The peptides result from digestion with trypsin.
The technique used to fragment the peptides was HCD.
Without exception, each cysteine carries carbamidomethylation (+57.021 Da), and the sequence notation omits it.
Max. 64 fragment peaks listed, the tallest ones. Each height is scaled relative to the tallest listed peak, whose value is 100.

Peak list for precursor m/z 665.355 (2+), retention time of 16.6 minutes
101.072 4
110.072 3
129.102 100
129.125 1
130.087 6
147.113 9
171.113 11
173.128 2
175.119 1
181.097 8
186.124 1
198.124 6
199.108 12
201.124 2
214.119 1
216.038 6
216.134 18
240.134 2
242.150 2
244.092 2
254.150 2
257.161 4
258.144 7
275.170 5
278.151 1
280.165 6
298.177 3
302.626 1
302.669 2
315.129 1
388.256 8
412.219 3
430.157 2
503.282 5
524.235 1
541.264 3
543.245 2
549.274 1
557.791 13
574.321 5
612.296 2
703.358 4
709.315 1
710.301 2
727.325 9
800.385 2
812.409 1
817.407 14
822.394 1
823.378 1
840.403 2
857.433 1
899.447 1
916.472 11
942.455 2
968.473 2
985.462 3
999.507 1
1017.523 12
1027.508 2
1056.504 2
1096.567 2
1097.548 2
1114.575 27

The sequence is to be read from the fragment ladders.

At charge 2+, a precursor m/z of 665.355 gives a neutral mass of 1328.695 Da.

We read the y series from the C-terminus, starting from water plus a proton (19.018):
y1 147.113: +128.095 = K
y2 275.170: +128.057 = Q
y3 388.256: +113.086 = L/I
y4 503.282: +115.026 = D
y5 574.321: +71.039 = A
y6 703.358: +129.037 = E
y7 817.407: +114.049 = N
y8 916.472: +99.065 = V
y9 1017.523: +101.051 = T
y10 1114.575: +97.052 = P
Last y ion to whole peptide (MH+): 215.13 = possibly K + S (order not shown)

b series, reading in from the N-terminus, initial value a proton (1.007):
b2 216.134: +215.127 = possibly K + S (order not shown)
b(n) 942.455: +726.321 = a gap, left open
What remains between the final b ion and the whole peptide (MH+, less water)? 369.24 = a gap, left open

Reading, N- to C-terminus: <215.127>PTVNEADLQK (unresolved stretches are given as masses). Mass does not tell L from I, so L stands for either.

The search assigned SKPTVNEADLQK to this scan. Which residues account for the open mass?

SK weighs 215.127, for the gap of 215.127.
Calculated mass 1328.694 Da; observed 1328.695 Da.

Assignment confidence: 0.99
Fragment annotation:
  101.072 Q immonium
  129.102 y1-18
  130.087 y1-17
  147.113 y1
  173.128 TV-28 internal
  186.124 VN-28 internal
  198.124 b2-18
  199.108 b2-17
  201.124 TV internal
  214.119 VN internal
  216.134 b2
  242.150 LQ internal
  244.092 NE internal
  257.161 y2-18
  258.144 y2-17
  275.170 y2
  280.165 PTV-18 internal
  298.177 PTV internal
  315.129 NEA internal
  388.256 y3
  412.219 PTVN internal
  430.157 NEAD internal
  503.282 y4
  541.264 PTVNE internal
  549.274 y10-17^2+
  557.791 y10^2+
  574.321 y5
  612.296 PTVNEA internal
  703.358 y6
  800.385 y7-17
  817.407 y7
  899.447 y8-17
  916.472 y8
  942.455 b9
  999.507 y9-18
  1017.523 y9
  1096.567 y10-18
  1097.548 y10-17
  1114.575 y10